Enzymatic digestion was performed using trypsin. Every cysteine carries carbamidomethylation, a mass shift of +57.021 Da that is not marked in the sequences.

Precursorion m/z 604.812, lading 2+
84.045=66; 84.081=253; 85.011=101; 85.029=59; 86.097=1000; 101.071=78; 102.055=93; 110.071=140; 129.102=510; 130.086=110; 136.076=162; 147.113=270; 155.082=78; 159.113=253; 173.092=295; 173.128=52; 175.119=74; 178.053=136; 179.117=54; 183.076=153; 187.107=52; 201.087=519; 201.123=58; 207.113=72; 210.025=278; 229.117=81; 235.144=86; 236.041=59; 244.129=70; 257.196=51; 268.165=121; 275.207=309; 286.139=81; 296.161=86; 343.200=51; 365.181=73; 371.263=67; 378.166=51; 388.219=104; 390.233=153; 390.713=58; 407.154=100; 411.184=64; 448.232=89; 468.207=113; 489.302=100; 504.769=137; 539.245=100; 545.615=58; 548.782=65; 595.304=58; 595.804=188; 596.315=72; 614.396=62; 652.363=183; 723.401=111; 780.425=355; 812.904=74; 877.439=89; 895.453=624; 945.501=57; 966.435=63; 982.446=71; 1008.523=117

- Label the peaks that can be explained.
  immonium E-H2O (84.045), immonium K-NH3 (84.081), immonium L/I (86.097), a1 (102.055), y1-H2O (129.102), y1-NH3 (130.086), immonium Y (136.076), y1 (147.113), a2 (173.092), b2-H2O (183.076), b2 (201.087), int ID-CO (201.123), int ID (229.117), int DK (244.129), y2-H2O (257.196), y2 (275.207), int IDG (286.139), b3-H2O (296.161), int YVD (378.166), y3 (390.233), y7++ (390.713), int DGAY (407.154), b4-H2O (411.184), y8++ (448.232), b5-H2O (468.207), y4 (489.302), y9++ (504.769), b6-H2O (539.245), p-H2O++ (595.804), y5 (652.363), y6 (723.401), y7 (780.425), y8-H2O (877.439), y8 (895.453), y9 (1008.523)

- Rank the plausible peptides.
  EAIDGAYVDKK (99%)

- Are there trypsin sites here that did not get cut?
  Missed cleavage count: 1; located after K10.

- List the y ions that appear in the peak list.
  y1, y2, y3, y4, y5, y6, y7, y8 and y9.

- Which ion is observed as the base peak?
  The ion observed at m/z 86.097 is immonium L/I. It represents the immonium ion of leucine or isoleucine.